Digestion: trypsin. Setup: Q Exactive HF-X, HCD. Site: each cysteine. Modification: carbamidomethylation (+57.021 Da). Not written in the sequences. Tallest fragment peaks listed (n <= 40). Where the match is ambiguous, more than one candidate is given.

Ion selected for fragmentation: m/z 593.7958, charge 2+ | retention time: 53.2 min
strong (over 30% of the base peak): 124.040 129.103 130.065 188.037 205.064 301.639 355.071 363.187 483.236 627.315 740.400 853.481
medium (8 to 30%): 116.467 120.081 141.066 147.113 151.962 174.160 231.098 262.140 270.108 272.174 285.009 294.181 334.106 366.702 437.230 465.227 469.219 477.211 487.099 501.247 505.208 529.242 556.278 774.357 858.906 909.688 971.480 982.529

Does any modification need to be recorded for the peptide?
Yes. What should be reported: oxidation on M2.

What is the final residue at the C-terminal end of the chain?
Lysine [K].

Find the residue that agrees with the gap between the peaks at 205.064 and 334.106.
The residue matching the gap of 129.042 is glutamate (E), residue mass 129.043.

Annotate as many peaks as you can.
y1 +K (147.113), y2 +F (294.181), y4 +DF (556.278), y5 +A (627.315), y6 +L (740.400), y7 +L (853.481), y8 +E (982.529), b2 +GM[Oxidation] (205.064), b3 +E (334.106), y1-H2O (129.103), b2-CH4SO (141.066), b3-CH4SO (270.108), immonium F (120.081)

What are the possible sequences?
1) GM[Oxidation]ELLADFFK	almost certain

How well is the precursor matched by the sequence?
Calculation gives m/z 593.7943, hence an error of +2.6 ppm.

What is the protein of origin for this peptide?
Carboxylic ester hydrolase (XELAEV_18022718mg, A0A974D4P1), residues 147 to 156; number of other genes with the same peptide: 1.

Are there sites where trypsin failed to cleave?
No missed cleavages.